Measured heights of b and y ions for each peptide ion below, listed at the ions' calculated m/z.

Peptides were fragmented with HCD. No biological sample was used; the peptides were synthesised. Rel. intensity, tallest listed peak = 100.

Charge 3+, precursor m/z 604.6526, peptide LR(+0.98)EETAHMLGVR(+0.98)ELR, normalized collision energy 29
175.12	2	y1
271.18	9	b2
288.20	6	y2
400.22	2	b3
417.25	4	y3
419.71	7	b7(2+)
485.23	3	b8(2+)
556.31	8	y9(2+)
574.33	6	y4
591.82	4	y10(2+)
642.35	10	y11(2+)
673.40	2	y5
698.36	5	b12(2+)
706.87	15	y12(2+)
730.42	20	y6
762.88	25	b13(2+)
771.39	100	y13(2+)
843.50	13	y7
849.93	7	y14(2+)
974.55	9	y8
1111.60	3	y9

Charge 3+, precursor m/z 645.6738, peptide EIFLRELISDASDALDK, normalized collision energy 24
147.11	4	y1
243.13	18	b2
262.14	4	y2
451.26	7	b7(2+)
461.21	13	y9(2+)
507.80	5	b8(2+)
517.75	5	y10(2+)
561.29	14	y5
648.32	40	y6
716.87	13	y13(2+)
719.36	32	y7
773.41	14	y14(2+)
834.38	32	y8
846.94	100	y15(2+)
901.51	29	b7
921.42	100	y9
1014.60	16	b8
1034.50	18	y10

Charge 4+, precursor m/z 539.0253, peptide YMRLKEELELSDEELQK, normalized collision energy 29
147.11	18	y1
275.17	16	y2
381.19	2	y6(2+)
388.26	34	y3
398.21	5	b9(3+)
411.22	2	b6(2+)
424.70	7	y7(2+)
451.21	7	b3
464.91	7	b11(3+)
475.74	6	b7(2+)
481.25	2	y8(2+)
517.30	42	y4
532.28	34	b8(2+)
564.30	6	b4
596.81	100	b9(2+)
646.34	45	y5
653.35	52	b10(2+)
692.39	7	b5
696.86	11	b11(2+)
754.38	53	b12(2+)
761.37	53	y6
818.90	10	b13(2+)
821.43	6	b6
848.40	36	y7
883.42	9	b14(2+)
950.48	6	b7
961.48	5	y8
1063.56	3	b8
1192.60	3	b9

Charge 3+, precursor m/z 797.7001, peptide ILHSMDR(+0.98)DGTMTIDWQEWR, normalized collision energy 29
175.12	9	y1
227.18	3	b2
361.20	23	y2
364.23	13	b3
490.24	17	y3
564.26	5	b10(2+)
618.30	26	y4
680.31	7	b12(2+)
697.33	9	b6
804.38	46	y5
919.41	100	y6
969.45	7	b8
1026.47	2	b9
1032.49	37	y7
1127.52	14	b10
1133.54	49	y8
1258.56	2	b11
1264.58	15	y9

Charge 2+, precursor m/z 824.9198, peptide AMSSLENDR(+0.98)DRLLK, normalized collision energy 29
147.11	56	y1
203.08	75	b2
260.20	41	y2
290.12	30	b3
373.28	17	y3
377.15	13	b4
490.23	18	b5
529.38	81	y4
580.31	17	y9(2+)
619.28	18	b6
636.85	20	y10(2+)
638.78	27	b11(2+)
644.41	56	y5
680.36	41	y11(2+)
695.33	14	b12(2+)
723.88	100	y12(2+)
751.87	6	b13(2+)
789.40	23	y13(2+)
801.49	48	y6
848.35	27	b8
916.52	23	y7
1030.56	64	y8
1120.46	4	b10
1159.61	83	y9
1272.69	16	y10
1276.56	5	b11
1359.72	14	y11
1389.64	17	b12
1446.75	31	y12
1502.73	25	b13

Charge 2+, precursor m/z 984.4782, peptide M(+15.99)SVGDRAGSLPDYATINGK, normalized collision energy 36
147.11	20	y1
204.13	62	y2
235.07	13	b2
318.18	100	y3
334.14	15	b3
431.26	38	y4
532.31	37	y5
601.78	41	b12(2+)
603.35	16	y6
683.31	8	b13(2+)
718.83	6	b14(2+)
766.41	22	y7
877.38	7	b9
910.96	6	y18(2+)
978.49	23	y9
990.47	80	b10
1202.55	51	b12
1365.61	7	b13
1436.65	6	b14
1537.70	8	b15

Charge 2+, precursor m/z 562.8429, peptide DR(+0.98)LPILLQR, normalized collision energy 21
175.12	2	y1
273.12	38	b2
303.18	4	y2
370.24	18	y6(2+)
386.20	53	b3
416.26	5	y3
426.79	7	y7(2+)
529.35	5	y4
596.34	1	b5
642.43	2	y5
709.42	1	b6
739.48	100	y6
822.51	1	b7
852.57	21	y7

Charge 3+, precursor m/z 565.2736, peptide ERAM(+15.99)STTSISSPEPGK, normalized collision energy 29
147.11	2	y1
204.13	3	y2
264.14	10	y5(2+)
301.19	57	y3
307.66	3	y6(2+)
346.66	3	b6(2+)
397.18	2	b7(2+)
430.23	2	y4
440.70	3	b8(2+)
504.22	6	b4
527.28	37	y5
540.75	5	b10(2+)
591.26	5	b5
614.31	30	y6
692.30	12	b6
701.35	100	y7
793.35	17	b7
814.43	16	y8
880.38	37	b8
901.46	19	y9
993.47	10	b9
1002.51	9	y10
1080.50	2	b10
1167.53	3	b11

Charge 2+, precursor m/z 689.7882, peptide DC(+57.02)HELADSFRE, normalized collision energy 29
276.06	4	b2
413.12	42	b3
451.23	4	y3
538.26	30	y4
542.17	45	b4
552.26	100	y9(2+)
616.26	7	b10(2+)
632.27	49	y10(2+)
653.29	23	y5
655.25	19	b5
724.33	53	y6
726.29	7	b6
837.41	76	y7
841.31	14	b7
966.45	62	y8
1103.51	19	y9

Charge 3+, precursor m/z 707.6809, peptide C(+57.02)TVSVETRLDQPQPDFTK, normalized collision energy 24
147.11	1	y1
248.16	2	y2
262.09	32	b2
361.15	14	b3
395.23	3	y3
416.71	11	y7(2+)
448.19	6	b4
467.23	2	b8(2+)
523.77	1	b9(2+)
547.25	2	b5
581.28	5	b10(2+)
607.31	8	y5
645.31	10	b11(2+)
672.85	3	y11(2+)
676.30	2	b6
723.37	15	y12(2+)
757.87	3	b13(2+)
787.89	35	y13(2+)
832.42	15	y7
837.43	26	y14(2+)
880.94	100	y15(2+)
930.48	84	y16(2+)
960.48	4	y8
981.00	9	y17(2+)
1075.51	2	y9
1161.56	2	b10
1289.62	4	b11